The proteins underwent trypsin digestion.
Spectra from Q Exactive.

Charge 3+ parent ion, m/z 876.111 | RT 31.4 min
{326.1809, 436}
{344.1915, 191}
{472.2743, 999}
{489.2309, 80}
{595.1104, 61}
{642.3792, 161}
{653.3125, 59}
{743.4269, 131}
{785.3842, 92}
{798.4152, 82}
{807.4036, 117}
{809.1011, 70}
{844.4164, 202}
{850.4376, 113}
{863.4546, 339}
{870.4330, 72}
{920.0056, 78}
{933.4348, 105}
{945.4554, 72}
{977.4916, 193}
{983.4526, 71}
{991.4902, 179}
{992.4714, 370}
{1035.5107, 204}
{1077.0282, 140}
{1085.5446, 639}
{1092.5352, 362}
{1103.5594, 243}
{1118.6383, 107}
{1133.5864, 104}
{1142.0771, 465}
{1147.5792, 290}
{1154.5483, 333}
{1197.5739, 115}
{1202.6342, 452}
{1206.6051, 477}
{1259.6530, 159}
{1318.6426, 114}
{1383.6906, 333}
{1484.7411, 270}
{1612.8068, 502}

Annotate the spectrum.
850.44 y8; 863.45 y15++; 870.43 precursor-NH3+++; 920.01 y16++; 977.49 y17++; 1077.03 y19-NH3++; 1085.54 y19++; 1092.54 y10; 1133.59 y20-NH3++; 1142.08 y20++; 1202.63 y11-H2O; 1206.61 y21++; 1383.69 y12; 1484.74 y13; 1612.81 y14

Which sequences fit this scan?
TLEITDDILQTYKNQGGYDLLGR
Chance of being right: 0.90

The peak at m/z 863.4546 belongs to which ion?
m/z 863.4546 is assigned as y15++, that is, the last 15 residues (LQTYKNQGGYDLLGR), charge 2+.

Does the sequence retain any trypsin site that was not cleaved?
missed=1; after K13.